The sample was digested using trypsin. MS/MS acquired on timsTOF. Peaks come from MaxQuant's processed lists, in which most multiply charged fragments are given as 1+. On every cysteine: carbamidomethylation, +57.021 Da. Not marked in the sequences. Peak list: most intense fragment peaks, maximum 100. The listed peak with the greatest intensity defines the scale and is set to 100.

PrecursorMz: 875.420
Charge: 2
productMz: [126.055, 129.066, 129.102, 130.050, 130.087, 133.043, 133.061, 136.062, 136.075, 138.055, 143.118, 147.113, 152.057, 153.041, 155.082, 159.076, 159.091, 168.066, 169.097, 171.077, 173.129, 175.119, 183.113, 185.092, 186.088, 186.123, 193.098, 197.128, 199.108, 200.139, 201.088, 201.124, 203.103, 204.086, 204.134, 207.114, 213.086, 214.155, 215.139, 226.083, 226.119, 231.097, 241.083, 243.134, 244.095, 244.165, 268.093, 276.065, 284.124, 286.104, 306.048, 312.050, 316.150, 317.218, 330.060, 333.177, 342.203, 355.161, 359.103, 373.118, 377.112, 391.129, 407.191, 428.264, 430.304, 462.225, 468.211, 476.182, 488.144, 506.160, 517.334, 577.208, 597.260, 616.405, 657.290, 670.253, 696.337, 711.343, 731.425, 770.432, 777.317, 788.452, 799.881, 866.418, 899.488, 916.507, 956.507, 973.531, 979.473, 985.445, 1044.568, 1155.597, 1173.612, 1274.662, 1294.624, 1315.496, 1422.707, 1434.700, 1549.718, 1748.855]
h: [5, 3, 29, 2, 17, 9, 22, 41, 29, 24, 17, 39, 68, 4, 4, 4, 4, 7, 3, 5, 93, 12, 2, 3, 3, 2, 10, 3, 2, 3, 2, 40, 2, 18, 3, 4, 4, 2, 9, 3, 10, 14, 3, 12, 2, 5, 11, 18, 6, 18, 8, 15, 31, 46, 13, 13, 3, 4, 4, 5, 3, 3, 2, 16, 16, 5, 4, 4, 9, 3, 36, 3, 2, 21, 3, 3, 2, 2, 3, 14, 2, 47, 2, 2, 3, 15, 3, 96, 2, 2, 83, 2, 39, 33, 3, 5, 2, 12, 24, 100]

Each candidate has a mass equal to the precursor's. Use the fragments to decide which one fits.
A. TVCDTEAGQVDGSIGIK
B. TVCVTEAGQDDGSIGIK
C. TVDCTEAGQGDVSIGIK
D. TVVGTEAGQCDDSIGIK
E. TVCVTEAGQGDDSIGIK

Answer: C
Matched b and y ions: 14 for A, 6 for B, 17 for C, 6 for D and 6 for E.

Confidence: 0.99
Assigned peaks: 147.113: y1+ +K, 317.218: y3+ +GI, 430.304: y4+ +I, 517.334: y5+ +S, 616.405: y6+ +V, 731.425: y7+ +D, 788.452: y8+ +G, 916.507: y9+ +Q, 973.531: y10+ +G, 1044.568: y11+ +A, 1173.612: y12+ +E, 1274.662: y13+ +T, 1434.700: y14+ +C, 1549.718: y15+ +D, 201.124: b2+ +TV, 316.150: b3+ +D, 476.182: b4+ +C, 129.102: y1-H2O+, 130.087: y1-NH3+, 899.488: y9-NH3+, 956.507: y10-NH3+, 1155.597: y12-H2O+, 183.113: b2-H2O+, 173.129: a2+, 866.418: precursor-H2O++, 129.066: int AG, 186.088: int GQ, 201.088: int EA, 203.103: int TE-CO, 213.086: int TE-H2O, 231.097: int TE, 276.065: int DC, 359.103: int DCT-H2O, 373.118: int CTE-H2O, 377.112: int DCT, 391.129: int CTE, 133.043: immonium C(cam)